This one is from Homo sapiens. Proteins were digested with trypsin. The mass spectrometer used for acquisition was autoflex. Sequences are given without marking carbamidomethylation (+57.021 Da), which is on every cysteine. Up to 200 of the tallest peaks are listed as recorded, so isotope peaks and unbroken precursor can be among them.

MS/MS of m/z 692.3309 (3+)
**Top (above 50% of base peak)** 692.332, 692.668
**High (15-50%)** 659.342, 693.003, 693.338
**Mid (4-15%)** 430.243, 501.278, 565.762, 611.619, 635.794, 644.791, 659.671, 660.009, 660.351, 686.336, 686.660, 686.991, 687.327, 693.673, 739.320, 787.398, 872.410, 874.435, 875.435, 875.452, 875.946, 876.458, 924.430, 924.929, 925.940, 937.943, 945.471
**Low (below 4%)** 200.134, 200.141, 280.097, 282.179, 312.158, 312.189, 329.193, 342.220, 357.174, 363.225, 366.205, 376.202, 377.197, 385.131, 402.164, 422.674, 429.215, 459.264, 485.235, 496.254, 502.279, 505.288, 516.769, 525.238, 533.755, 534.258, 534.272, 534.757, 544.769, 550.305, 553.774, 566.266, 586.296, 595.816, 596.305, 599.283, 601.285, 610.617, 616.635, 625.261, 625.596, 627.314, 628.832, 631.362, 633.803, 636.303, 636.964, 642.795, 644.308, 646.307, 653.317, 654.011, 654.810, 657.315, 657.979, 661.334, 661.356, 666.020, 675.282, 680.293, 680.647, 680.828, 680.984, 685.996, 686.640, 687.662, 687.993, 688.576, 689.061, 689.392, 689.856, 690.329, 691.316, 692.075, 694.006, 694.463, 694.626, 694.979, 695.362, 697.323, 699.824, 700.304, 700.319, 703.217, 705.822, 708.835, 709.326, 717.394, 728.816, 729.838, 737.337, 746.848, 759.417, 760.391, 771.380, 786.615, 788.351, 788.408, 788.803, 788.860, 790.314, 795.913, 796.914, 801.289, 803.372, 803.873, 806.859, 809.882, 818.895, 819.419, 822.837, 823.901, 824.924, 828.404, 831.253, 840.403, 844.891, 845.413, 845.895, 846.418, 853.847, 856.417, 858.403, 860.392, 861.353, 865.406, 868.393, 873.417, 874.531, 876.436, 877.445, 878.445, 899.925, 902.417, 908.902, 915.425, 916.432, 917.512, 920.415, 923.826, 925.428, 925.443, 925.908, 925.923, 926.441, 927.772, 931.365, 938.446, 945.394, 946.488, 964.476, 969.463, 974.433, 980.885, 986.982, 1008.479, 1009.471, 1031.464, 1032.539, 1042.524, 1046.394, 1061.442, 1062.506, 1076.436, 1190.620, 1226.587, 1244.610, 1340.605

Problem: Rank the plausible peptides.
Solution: NILEKHS[Phospho]LDASQGTATGPR
Confidence: confident, 99%

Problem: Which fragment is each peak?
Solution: y3 = 329.193, y4 = 430.243, y5 = 501.278, y7 = 659.342, y8 = 787.398, y9 = 874.435, y10 = 945.471, y13 = 1340.605, y14^2 = 739.320, y15^2 = 803.372, y17^2 = 924.430, b7 = 902.417, b9^2 = 565.762, b10^2 = 601.285, b11^2 = 644.791, b12^2 = 708.835, b13^2 = 737.337, y9-H2O = 856.417, y9-NH3^2 = 429.215, y14-H3PO4^2 = 690.329, y16-H3PO4^2 = 818.895, y17-H3PO4^2 = 875.452, y17-H2O^2 = 915.425, b6-H2O = 717.394, b8-H3PO4 = 917.512, b8-H3PO4^2 = 459.264, b9-H3PO4 = 1032.539, b9-H3PO4^2 = 516.769, b11-H3PO4 = 1190.620, b11-H3PO4^2 = 595.816, b11-H2O^2 = 635.794, b12-H2O^2 = 699.824, b12-NH3^2 = 700.319, b13-NH3^2 = 728.816, b16-H3PO4^2 = 824.924, b16-NH3^2 = 865.406, a2 = 200.141, parent-H2O^3 = 686.336, parent-NH3^3 = 686.660, parent^3 = 692.332, y5+i = 502.279, b9^2+i = 566.266, y7+i = 660.351, y7+2i = 661.356, parent-NH3^3+i = 686.991, parent-NH3^3+2i = 687.327, parent-NH3^3+3i = 687.662, parent^3+i = 692.668, parent^3+2i = 693.003, parent^3+3i = 693.338, y8+i = 788.408, y15^2+i = 803.873, y9+i = 875.435, y17-H3PO4^2+i = 875.946, y9+2i = 876.436, y9+3i = 877.445, y17^2+i = 924.929, y17^2+2i = 925.428, y17^2+3i = 925.923

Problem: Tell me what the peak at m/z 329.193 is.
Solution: m/z 329.193 is identified as y3, representing the last 3 residues (GPR), charge 1+.